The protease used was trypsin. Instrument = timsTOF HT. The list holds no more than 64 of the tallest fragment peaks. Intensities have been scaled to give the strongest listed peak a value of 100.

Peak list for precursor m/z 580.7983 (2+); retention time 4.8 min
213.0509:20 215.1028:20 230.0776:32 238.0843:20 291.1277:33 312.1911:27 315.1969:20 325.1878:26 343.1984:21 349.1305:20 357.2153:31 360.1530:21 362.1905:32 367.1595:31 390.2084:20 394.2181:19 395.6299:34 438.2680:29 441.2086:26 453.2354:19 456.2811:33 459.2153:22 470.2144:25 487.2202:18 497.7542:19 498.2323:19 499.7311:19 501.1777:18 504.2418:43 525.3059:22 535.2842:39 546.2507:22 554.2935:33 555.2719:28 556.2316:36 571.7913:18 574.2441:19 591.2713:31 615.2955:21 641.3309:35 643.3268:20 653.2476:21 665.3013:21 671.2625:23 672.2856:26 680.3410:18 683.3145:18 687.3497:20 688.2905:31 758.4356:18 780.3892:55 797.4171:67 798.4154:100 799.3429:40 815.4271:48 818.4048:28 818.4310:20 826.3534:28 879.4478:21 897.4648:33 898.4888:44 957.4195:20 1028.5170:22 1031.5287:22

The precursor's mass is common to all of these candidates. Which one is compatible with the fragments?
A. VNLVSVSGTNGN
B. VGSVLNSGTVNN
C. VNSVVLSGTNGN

Option: B; peptide: VGSVLNSGTVNN. The b and y ion matches total 1 for A, 6 for B and 1 for C.

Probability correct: 99%
Peaks accounted for: 230.0776 = y2-NH3, 325.1878 = b4-H2O, 343.1984 = b4, 357.2153 = internal-GSVL, 360.1530 = internal-NSGT, 438.2680 = b5-H2O, 456.2811 = b5, 487.2202 = y5-NH3, 504.2418 = y5, 571.7913 = p-H2O²⁺, 574.2441 = y6-NH3, 591.2713 = y6, 688.2905 = y7-NH3, 797.4171 = b9-H2O, 815.4271 = b9, 818.4048 = y8, 897.4648 = b10-NH3